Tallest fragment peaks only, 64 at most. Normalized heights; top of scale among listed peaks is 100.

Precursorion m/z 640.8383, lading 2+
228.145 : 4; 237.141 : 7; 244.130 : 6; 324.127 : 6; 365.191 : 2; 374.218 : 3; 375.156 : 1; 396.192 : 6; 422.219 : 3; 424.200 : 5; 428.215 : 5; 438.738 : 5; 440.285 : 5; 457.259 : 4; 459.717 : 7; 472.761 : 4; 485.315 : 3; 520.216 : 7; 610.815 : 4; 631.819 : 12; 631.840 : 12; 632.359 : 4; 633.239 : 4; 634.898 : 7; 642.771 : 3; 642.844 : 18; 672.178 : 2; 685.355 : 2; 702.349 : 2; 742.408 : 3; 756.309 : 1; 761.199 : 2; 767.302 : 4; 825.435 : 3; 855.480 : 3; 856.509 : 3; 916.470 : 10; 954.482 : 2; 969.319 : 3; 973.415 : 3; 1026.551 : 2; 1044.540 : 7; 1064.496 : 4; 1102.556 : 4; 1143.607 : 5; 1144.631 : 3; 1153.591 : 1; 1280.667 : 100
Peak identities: 365.191 b3 | 422.219 b4 | 631.840 prec-H2O++ | 916.470 y9 | 1044.540 y10 | 1143.607 y11 | 1280.667 prec
Rank 1: HVQGTLNGIGER, 90%
Modified residues: none | Backbone bonds with an ion: 4 of 11 | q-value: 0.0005 | Protein: Citramalate synthase (BruAb1_0698, Q57E61) | Location: 227-238 | Organism: Brucella abortus | Precursor neutral mass: 1279.662 Da | Order taken from the database: T5-R12

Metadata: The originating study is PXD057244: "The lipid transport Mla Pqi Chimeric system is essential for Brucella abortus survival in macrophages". Material from Brucella abortus was analysed. Digestion: trypsin. Instrument of acquisition: timsTOF Pro.